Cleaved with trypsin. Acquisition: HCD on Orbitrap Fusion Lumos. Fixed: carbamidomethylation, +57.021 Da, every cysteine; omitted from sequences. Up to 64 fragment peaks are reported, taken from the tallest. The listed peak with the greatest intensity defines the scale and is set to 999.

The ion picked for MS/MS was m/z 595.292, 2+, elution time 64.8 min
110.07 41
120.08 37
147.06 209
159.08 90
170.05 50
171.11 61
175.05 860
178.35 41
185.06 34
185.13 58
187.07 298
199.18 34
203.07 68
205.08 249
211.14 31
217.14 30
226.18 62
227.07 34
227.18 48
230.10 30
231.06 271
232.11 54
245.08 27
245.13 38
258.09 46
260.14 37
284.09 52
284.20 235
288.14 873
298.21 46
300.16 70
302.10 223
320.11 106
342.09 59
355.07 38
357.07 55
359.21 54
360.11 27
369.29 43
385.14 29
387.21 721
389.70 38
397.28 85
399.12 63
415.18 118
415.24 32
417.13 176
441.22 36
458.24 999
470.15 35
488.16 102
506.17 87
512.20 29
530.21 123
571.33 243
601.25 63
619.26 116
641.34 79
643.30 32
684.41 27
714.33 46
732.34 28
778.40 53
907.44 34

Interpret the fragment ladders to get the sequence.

For precursor m/z 595.292 and charge 2+: neutral mass 1188.569 Da.

y series (read from the C-terminus; start 19.018, water plus a proton):
y ion 205.08: +186.06 = a gap, perhaps W, or A + D, or E + G
y ion 320.11: +115.03 = D
y ion 506.17: +186.06 = a gap, perhaps W, or A + D, or E + G
y ion 619.26: +113.09 = L/I
y ion 732.34: +113.08 = L/I
Remainder from the last y ion to MH+: 457.24 = a gap of unknown composition

The b-ion series, read from the N-terminus, with a start of 1.007 (one proton):
b ion 175.05: +174.04 = a gap of unknown composition
b ion 288.14: +113.09 = L/I
b ion 387.21: +99.07 = V
b ion 458.24: +71.03 = A
b ion 571.33: +113.09 = L/I
b ion 684.41: +113.08 = L/I

What the steps support is [174.04]LVALL[186.06]D[186.06]; they leave the rest open. Leu and Ile weigh the same, so both are written L.

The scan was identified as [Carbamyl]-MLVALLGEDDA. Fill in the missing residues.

174.04: [Carbamyl]-M, 174.046 by calculation
186.06: GE, 186.064 by calculation
186.06: DA, 186.064 by calculation
The whole peptide comes to 1188.570 Da, against 1188.569 measured.

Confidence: high
Fragment assignments: 458.24 -> b4, 288.14 -> b2, 175.05 -> b1, 387.21 -> b3, 187.07 -> y2-H2O, 231.06 -> internal-DD, 205.08 -> y2, 571.33 -> b5, 284.20 -> internal-LVA, 302.10 -> y3-H2O, 147.06 -> a1, 417.13 -> internal-GEDD, 415.18 -> internal-LGED, 619.26 -> y6, 320.11 -> y3, 488.16 -> y5-H2O, 506.17 -> y5, 397.28 -> internal-LVAL, 300.16 -> internal-LGE, 203.07 -> internal-DD-CO, 601.25 -> y6-H2O, 171.11 -> internal-VA, 342.09 -> internal-EDD-H2O, 185.13 -> internal-AL, 359.21 -> a3, 714.33 -> y7-H2O, 298.21 -> internal-ALL, 260.14 -> a2, 227.07 -> internal-ED-H2O, 732.34 -> y7, 245.08 -> internal-ED, 684.41 -> b6, 360.11 -> internal-EDD